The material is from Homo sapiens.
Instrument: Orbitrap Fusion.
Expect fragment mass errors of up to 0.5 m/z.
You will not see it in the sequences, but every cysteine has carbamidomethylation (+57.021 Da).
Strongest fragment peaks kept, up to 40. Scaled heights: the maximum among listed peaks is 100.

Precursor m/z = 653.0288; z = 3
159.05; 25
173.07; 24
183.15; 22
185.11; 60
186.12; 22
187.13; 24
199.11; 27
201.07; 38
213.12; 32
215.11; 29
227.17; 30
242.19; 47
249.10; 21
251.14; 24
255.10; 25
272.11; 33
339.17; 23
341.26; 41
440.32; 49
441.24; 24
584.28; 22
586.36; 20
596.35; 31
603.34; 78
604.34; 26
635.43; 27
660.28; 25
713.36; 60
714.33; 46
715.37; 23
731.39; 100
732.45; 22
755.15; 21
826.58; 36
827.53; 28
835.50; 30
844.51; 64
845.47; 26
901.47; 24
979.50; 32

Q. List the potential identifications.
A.
#1 PLLMEEISTVLQYVVGR(+10) (prob. 99%)

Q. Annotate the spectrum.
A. [(185.11, "y1"), (242.19, "y2"), (341.26, "y3"), (440.32, "y4"), (603.34, "y5"), (731.39, "y6"), (844.51, "y7"), (584.28, "b5"), (713.36, "b6"), (586.36, "y5-NH3"), (183.15, "a2"), (826.58, "b7 or y7-H2O"), (604.34, "y5 M+1"), (732.45, "y6 M+1"), (845.47, "y7 M+1")]

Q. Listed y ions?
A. y1, y2, y3, y4, y5, y6 and y7.

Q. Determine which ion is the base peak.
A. m/z 731.39 is labelled y6, which refers to the last 6 residues (QYVVGR), charge 1+.